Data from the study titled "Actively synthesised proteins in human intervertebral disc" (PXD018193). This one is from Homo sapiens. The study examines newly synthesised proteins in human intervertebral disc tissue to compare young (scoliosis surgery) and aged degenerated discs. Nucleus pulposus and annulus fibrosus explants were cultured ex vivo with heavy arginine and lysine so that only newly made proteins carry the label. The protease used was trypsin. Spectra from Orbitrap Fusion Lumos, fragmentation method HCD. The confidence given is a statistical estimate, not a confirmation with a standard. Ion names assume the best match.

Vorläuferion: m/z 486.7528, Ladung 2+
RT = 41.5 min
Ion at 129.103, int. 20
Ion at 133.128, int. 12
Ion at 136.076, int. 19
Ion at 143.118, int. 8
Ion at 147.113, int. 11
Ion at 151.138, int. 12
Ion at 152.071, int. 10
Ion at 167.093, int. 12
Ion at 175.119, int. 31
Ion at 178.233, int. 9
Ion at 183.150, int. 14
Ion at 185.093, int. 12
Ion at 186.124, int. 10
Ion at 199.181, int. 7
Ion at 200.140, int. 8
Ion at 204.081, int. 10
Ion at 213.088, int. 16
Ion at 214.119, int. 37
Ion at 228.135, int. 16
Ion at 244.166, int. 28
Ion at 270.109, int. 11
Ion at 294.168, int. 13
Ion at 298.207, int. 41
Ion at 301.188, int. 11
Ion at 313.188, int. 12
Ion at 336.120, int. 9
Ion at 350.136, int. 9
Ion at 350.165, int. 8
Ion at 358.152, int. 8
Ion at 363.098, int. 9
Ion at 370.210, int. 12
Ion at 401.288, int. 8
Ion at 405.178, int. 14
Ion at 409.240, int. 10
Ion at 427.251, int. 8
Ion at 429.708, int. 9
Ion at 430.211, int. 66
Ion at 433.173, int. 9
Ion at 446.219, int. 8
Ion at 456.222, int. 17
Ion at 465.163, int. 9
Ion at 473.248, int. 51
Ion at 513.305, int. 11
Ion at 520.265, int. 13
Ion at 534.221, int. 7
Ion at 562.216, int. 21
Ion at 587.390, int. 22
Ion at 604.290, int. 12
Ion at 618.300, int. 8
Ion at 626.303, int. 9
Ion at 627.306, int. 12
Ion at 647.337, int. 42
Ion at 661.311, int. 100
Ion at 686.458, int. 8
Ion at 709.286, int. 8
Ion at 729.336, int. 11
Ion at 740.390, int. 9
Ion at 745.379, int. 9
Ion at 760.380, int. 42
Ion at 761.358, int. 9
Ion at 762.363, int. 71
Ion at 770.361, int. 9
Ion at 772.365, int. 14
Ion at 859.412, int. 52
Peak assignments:
| m/z | ion |
|---|---|
| 762.36 | y6 |
| 430.21 | y7(2+) |
| 859.41 | y7 |
| 647.34 | y5 |
| 298.21 | y2 |
| 562.22 | int PDGYE |
| 136.08 | imm(Y) |
| 183.15 | a2 |
| 133.13 | y1-H2O |
| 151.14 | y1 |
| 270.11 | int PDG |
| 409.24 | y3-H2O |
| 465.16 | int DGYE |
| 433.17 | int PDGY |
| 350.14 | int GYE |
| 336.12 | int DGY |
| 427.25 | y3 |
| 709.29 | int PDGYEF |
Peptide: LPDGYEFK[+4.0251]
ID confidence: 99%
Chemical formula: C46H61[2H]4N9O14 | Precursor mass error: +0.9 ppm | Matched intensity: 37% | Backbone bonds with an ion: 6 of 7 | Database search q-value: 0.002 | Protein's organism: Homo sapiens